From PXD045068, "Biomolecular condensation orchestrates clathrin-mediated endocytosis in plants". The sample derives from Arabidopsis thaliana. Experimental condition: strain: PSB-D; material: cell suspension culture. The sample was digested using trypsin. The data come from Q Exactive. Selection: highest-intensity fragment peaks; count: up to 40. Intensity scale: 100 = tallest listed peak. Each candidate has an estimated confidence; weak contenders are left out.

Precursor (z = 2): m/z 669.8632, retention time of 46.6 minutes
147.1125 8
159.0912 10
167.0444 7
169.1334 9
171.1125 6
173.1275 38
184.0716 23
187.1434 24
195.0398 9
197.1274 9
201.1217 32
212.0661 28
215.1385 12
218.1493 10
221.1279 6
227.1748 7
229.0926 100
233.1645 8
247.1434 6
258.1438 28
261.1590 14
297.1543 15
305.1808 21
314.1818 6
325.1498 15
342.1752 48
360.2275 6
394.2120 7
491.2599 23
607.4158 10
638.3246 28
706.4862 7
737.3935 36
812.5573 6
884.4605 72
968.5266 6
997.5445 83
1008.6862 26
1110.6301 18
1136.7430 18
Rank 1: NNILFVFWSAK
How sure: secure, 99%
PTMs: none
Elemental formula: C66H95N15O15
Calculated mass: 1337.7132 Da
Matched intensity: 69%
Bond coverage: 9 of 10
Order not shown by the fragments: none
Peak identities: {"y1": 147.1125, "y2": 218.1493, "y3": 305.1808, "y4": 491.2599, "y5": 638.3246, "y6": 737.3935, "y7": 884.4605, "y8": 997.5445, "y9": 1110.6301, "b2": 229.0926, "b3": 342.1752, "y2-NH3": 201.1217, "b2-NH3": 212.0661, "b3-NH3": 325.1498, "a3": 314.1818, "int(IL)": 227.1748, "int(LF-CO)": 233.1645, "int(FV)": 247.1434, "int(LF)": 261.1590, "int(LFV)": 360.2275, "int(FVF)": 394.2120, "imm(W)": 159.0912}